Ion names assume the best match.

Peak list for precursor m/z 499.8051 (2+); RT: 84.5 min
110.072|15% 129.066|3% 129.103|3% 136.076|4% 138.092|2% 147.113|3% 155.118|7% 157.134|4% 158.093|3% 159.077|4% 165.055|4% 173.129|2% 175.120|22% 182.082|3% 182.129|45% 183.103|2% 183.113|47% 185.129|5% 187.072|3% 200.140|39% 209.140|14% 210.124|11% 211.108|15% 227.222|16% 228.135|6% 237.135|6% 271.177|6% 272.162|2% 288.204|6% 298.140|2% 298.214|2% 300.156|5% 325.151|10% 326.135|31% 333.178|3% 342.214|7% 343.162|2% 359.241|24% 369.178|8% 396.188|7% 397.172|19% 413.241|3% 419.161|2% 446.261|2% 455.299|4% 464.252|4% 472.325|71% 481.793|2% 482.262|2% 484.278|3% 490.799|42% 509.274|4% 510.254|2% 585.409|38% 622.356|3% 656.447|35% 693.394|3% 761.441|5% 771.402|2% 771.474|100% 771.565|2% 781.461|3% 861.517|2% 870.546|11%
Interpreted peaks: 157.134 -> internal AI-CO, 158.093 -> y1-NH3, 159.077 -> internal DA-CO, 175.120 -> y1, 185.129 -> internal AI, 187.072 -> internal DA, 200.140 -> a2, 210.124 -> b2-H2O, 211.108 -> b2-NH3, 228.135 -> b2, 271.177 -> y2-NH3, 288.204 -> y2, 298.214 -> internal AIL, 300.156 -> internal DAI, 325.151 -> b3-H2O, 326.135 -> b3-NH3, 342.214 -> y3-NH3, 343.162 -> b3, 359.241 -> y3, 396.188 -> b4-H2O, 397.172 -> b4-NH3, 413.241 -> internal DAIL, 455.299 -> y4-NH3, 472.325 -> y4, 490.799 -> precursor-H2O++, 509.274 -> b5-H2O, 510.254 -> b5-NH3, 585.409 -> y5, 622.356 -> b6-H2O, 656.447 -> y6, 693.394 -> b7-H2O, 771.474 -> y7, 870.546 -> y8
Interpretation: QVDAILALR, 99%
Monoisotopic mass: 997.5920 Da; Error: +3.6 ppm; Bond coverage: 8 of 8; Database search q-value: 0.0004; Order taken from the database: none

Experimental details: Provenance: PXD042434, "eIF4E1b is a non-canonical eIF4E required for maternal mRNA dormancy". The material is from Danio rerio. Digest: trypsin. Fragmentation used: HCD.